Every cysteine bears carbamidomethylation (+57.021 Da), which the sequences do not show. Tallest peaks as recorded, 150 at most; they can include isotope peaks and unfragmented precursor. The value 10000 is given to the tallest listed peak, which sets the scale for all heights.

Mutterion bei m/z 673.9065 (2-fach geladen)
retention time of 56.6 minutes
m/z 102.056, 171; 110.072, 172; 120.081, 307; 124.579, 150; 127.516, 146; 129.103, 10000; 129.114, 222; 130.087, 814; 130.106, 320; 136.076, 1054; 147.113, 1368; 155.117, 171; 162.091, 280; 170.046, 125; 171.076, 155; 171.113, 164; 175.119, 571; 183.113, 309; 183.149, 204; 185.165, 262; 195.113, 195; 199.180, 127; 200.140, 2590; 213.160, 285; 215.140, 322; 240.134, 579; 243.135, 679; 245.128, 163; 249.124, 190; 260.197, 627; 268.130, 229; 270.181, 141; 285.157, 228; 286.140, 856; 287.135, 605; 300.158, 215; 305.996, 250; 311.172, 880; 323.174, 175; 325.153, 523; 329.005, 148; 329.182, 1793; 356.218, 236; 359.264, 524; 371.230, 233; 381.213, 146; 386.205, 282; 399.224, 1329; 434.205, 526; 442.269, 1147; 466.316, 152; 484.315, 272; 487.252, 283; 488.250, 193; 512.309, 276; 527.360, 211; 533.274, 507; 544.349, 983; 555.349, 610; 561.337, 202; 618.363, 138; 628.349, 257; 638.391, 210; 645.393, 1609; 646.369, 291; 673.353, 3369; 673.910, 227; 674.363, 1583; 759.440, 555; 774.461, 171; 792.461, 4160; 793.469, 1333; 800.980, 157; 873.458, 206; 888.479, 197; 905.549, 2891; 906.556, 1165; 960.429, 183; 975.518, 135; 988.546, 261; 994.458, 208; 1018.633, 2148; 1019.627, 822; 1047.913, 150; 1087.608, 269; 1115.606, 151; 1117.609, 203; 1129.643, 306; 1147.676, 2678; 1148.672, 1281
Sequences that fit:
1. AKELIFTGQVIK - 0.99
Calculated mass: 1345.7969 Da
Explained intensity: 70%
Cleavages seen: 10 of 11
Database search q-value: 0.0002
Peak identities: y1 147.11; y2 260.20; y3 359.26; y5 544.35; y6 645.39; y7 792.46; y8 905.55; y9 1018.63; y10 1147.68; y11^2 638.39; b2 200.14; b3 329.18; b4 442.27; b5 555.35; b9 988.55; b10 1087.61; y1-H2O 129.10; y1-NH3 130.09; y7-H2O 774.46; b2-NH3 183.11; b3-H2O 311.17; a5 527.36; precursor^2 673.91; internal VI-CO 185.17; internal VI 213.16; internal EL-CO 215.14; internal EL 243.14; internal FT 249.12; internal GQV 285.16; internal TGQ 287.14; internal ELI 356.22; internal KEL 371.23; internal TGQV 386.21; internal FTGQ 434.21; internal KELI 484.32; imm. E 102.06; imm. F 120.08; y1-H2O+i 130.11; y7+i 793.47; y8+i 906.56; y10+i 1148.67

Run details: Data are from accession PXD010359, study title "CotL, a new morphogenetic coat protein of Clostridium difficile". Sampled organism(s): Clostridioides difficile 630. The study characterises CotL, a spore coat protein of Clostridioides difficile needed for assembly of the spore coat and exosporium. Shotgun proteomics of purified spores was used to identify spore proteins. Only one run, from strain 630 spores, is deposited here. Sample conditions: strain: 630; material: spores; extract: total spore proteins, urea 8 M. Enzyme: trypsin. Mass spectrometer: Q Exactive HF. Fragmentation method: HCD.